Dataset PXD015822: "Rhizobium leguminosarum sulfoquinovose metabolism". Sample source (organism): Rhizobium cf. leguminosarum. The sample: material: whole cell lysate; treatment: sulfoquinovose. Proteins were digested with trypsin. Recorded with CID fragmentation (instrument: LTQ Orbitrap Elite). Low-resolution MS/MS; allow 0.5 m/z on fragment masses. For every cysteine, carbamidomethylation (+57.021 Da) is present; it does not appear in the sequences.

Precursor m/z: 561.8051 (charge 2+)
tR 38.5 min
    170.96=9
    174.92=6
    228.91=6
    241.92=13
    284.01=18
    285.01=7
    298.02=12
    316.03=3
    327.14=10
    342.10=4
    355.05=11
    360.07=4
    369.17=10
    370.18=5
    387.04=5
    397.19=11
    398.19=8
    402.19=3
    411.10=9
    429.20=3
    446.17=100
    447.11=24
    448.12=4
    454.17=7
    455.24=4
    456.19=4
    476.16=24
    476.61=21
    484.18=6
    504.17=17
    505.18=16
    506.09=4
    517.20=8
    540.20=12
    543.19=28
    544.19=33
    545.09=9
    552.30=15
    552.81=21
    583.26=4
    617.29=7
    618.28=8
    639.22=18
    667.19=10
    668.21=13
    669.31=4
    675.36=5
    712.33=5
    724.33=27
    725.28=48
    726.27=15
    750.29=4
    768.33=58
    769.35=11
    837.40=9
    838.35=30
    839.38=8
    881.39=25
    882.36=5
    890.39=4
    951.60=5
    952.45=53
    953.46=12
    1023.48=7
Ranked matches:
1. VAAIEVEYTK, probability 99%
Modified residues: none
Molecular formula: C51H83N11O17
Monoisotopic mass: 1121.5968 Da
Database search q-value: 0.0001
Fragment matches:
y6	768.33
y8	952.45
y7	881.39
y8++	476.61
precursor-H2O++	552.81
y5	639.22
y8 iso1	953.46
y4	540.20
y6 iso1	769.35
b4	355.05
a4	327.14
y3	411.10
b2	170.96
y9	1023.48
b5	484.18
y7 iso1	882.36
b7	712.33
y6-H2O	750.29
b6	583.26